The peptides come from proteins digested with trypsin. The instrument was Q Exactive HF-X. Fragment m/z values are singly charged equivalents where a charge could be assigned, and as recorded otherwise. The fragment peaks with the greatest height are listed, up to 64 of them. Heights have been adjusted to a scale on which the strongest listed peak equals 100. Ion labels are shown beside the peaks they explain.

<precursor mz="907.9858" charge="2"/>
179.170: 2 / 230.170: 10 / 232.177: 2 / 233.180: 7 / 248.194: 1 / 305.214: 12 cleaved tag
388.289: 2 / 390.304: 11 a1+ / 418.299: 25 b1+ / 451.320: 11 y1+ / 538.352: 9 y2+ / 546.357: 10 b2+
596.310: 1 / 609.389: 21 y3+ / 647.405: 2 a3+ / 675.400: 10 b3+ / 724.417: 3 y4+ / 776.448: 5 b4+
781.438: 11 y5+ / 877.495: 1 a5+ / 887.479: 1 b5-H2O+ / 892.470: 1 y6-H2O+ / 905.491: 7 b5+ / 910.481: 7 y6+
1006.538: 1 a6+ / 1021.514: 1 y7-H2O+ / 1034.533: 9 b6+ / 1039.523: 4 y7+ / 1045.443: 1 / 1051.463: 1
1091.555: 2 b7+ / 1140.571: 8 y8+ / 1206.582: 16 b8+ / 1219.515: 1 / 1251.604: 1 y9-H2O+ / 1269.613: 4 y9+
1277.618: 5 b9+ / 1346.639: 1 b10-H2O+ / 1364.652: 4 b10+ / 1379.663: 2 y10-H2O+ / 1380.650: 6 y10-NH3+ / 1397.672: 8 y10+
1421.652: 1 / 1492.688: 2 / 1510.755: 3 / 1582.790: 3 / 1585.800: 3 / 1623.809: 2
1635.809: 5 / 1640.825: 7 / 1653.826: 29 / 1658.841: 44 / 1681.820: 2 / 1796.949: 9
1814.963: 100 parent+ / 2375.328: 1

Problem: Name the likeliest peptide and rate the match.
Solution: (tmtpro)-IQETEEGDASK(tmtpro) 99%

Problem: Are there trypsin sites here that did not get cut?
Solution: It has none.

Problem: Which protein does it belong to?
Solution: Sex hormone-binding globulin (SHBG, A0A9F5MVA7), residues 24 to 34.